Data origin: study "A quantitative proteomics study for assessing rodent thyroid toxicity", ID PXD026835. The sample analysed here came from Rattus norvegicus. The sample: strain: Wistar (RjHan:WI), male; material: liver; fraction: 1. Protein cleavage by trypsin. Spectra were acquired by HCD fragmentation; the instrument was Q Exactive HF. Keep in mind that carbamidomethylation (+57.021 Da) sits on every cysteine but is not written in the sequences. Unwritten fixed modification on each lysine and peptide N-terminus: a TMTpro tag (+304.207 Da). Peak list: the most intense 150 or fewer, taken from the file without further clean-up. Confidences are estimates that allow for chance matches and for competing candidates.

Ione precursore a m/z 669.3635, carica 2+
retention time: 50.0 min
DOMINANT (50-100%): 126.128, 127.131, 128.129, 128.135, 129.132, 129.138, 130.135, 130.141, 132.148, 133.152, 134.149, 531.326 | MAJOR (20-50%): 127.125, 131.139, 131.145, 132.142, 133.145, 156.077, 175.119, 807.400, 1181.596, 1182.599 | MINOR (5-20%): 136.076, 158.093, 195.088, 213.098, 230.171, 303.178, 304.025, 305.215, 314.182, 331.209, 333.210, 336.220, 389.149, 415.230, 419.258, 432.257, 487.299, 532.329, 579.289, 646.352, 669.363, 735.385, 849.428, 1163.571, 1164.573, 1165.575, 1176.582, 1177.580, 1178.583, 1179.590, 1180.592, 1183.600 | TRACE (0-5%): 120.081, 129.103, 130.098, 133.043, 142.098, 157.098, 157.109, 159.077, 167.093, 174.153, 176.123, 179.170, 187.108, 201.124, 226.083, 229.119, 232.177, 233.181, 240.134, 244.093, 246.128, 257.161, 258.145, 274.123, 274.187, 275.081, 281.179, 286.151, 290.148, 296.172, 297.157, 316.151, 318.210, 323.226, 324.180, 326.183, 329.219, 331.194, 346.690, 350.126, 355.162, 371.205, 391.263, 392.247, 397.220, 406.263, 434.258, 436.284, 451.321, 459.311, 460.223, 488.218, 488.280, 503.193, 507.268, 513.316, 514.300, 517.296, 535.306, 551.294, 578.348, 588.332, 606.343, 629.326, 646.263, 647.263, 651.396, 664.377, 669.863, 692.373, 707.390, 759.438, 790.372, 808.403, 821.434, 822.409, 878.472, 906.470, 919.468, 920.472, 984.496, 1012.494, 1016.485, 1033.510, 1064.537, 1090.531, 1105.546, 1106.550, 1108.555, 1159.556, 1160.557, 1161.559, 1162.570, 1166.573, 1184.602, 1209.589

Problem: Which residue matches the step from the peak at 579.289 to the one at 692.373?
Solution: Measured gap 113.084 versus residue mass 113.084: a match to leucine or isoleucine (L/I).

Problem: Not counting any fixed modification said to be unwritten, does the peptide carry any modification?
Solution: The answer is no.

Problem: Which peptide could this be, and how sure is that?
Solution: NCIDVTGVR, probability 99%

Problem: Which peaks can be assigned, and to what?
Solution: 175.119 (y1); 274.187 (y2); 331.209 (y3); 432.257 (y4); 531.326 (y5); 646.352 (y6); 759.438 (y7); 919.468 (y8); 419.258 (b1); 579.289 (b2); 692.373 (b3); 807.400 (b4); 906.470 (b5); 1064.537 (b7); 157.109 (y1-H2O); 158.093 (y1-NH3); 257.161 (y2-NH3); 314.182 (y3-NH3); 415.230 (y4-NH3); 513.316 (y5-H2O); 514.300 (y5-NH3); 629.326 (y6-NH3); 790.372 (b4-NH3); 391.263 (a1); 551.294 (a2); 664.377 (a3); 878.472 (a5); 669.363 (p²⁺); 240.134 (int VTG-H2O); 258.145 (int VTG); 316.151 (int DVT); 389.149 (int CID); 488.218 (int CIDV); 133.043 (immonium C(cam)); 305.215 (whole tag); 126.128 (tag reporter); 127.125 (tag reporter); 127.131 (tag reporter); 128.129 (tag reporter); 128.135 (tag reporter); 129.132 (tag reporter); 129.138 (tag reporter); 130.135 (tag reporter); 130.141 (tag reporter); 131.139 (tag reporter); 131.145 (tag reporter); 132.142 (tag reporter); 132.148 (tag reporter); 133.145 (tag reporter); 133.152 (tag reporter); 134.149 (tag reporter); 176.123 (y1 13C); 532.329 (y5 13C); 669.863 (p²⁺ 13C); 808.403 (b4 13C); 920.472 (y8 13C)

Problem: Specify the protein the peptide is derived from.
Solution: Lman2 protein (Lman2, B0BNG3), residues 240 to 248.